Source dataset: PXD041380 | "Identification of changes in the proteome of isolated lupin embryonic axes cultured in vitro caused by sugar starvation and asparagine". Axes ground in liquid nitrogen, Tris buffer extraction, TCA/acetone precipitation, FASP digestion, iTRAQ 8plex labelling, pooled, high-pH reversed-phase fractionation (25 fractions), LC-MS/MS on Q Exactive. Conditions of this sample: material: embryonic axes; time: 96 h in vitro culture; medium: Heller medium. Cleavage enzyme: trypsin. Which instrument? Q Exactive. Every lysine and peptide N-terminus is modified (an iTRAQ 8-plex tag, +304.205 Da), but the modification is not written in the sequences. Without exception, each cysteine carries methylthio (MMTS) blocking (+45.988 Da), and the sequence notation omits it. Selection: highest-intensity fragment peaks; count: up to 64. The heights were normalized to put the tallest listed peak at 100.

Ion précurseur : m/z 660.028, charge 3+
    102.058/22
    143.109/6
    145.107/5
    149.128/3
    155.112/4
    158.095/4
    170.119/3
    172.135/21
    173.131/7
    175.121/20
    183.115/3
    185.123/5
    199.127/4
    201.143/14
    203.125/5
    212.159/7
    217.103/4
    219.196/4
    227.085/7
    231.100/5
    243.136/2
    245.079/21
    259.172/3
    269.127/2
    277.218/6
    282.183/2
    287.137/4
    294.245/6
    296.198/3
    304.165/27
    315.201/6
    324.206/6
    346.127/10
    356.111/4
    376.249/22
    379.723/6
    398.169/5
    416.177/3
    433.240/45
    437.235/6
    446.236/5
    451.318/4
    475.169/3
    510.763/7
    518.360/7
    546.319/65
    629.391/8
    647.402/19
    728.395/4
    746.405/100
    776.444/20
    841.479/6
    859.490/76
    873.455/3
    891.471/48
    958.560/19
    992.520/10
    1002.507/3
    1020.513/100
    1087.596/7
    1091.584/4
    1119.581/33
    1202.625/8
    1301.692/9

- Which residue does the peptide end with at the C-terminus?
  Arginine (R).

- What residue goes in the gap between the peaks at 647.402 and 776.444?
  The spacing of 129.042 matches glutamate (E), whose residue mass is 129.043.

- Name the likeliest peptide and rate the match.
  AGLTEDEVLSLIEER, probability 0.99

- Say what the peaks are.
  y1 +R at 175.12, y2 +E at 304.17, y3++ +E at 217.10, y6 +SLI at 746.41, y7 +L at 859.49, y8 +V at 958.56, y9 +E at 1087.60, y10 +D at 1202.63, b1 +A at 376.25, b4 +GLT at 647.40, b5 +E at 776.44, b6 +D at 891.47, b7 +E at 1020.51, b8 +V at 1119.58, y1-NH3 at 158.10, y2-NH3 at 287.14, y3-NH3 at 416.18, y6-H2O at 728.40, y7-H2O at 841.48, b4-H2O at 629.39, b6-H2O at 873.46, b7-H2O at 1002.51, b10-H2O at 1301.69, a3 at 518.36, a7 at 992.52, a8 at 1091.58, int. TEDE at 475.17

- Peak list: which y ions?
  y1, y2, y3, y6, y7, y8, y9 and y10.

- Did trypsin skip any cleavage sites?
  None were missed.

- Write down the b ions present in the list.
  b1, b4, b5, b6, b7 and b8.

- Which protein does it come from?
  cysteine--tRNA ligase (LLUT_LOCUS1362, A0AAV1VTS1, Lupinus luteus), residues 480 to 494.